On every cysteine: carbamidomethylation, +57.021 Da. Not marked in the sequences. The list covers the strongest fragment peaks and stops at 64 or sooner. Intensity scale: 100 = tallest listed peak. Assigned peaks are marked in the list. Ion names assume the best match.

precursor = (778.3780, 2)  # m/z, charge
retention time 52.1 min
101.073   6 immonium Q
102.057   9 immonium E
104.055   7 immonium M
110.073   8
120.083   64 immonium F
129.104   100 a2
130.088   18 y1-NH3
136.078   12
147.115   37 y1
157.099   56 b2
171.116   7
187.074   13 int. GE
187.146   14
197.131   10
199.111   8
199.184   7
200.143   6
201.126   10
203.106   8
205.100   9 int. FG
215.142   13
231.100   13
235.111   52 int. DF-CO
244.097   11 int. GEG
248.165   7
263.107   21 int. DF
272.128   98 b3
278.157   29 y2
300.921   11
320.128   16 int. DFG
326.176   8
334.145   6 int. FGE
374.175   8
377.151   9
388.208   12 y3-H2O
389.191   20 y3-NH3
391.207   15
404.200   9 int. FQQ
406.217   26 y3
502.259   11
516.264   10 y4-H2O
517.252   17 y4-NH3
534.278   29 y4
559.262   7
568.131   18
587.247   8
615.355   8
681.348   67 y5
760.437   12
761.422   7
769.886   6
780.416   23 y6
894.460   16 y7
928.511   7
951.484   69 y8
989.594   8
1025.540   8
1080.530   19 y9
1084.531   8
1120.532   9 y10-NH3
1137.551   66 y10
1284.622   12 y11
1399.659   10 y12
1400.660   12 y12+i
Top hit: GVDFGEGNVFQQMK (99%)
PTMs: none | Formula: C68H102N18O22S | Theoretical neutral mass: 1554.7137 Da | Precursor mass error: +17.8 ppm | Matched intensity: 78% | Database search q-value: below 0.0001 | Order not shown by the fragments: G1-V2

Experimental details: Experimental condition: material: bacterial cells; medium: meat simulation medium; time: exponential growth phase. The enzyme used for digestion was trypsin. The mass spectrometer used was Q Exactive HF-X, with HCD as the fragmentation method.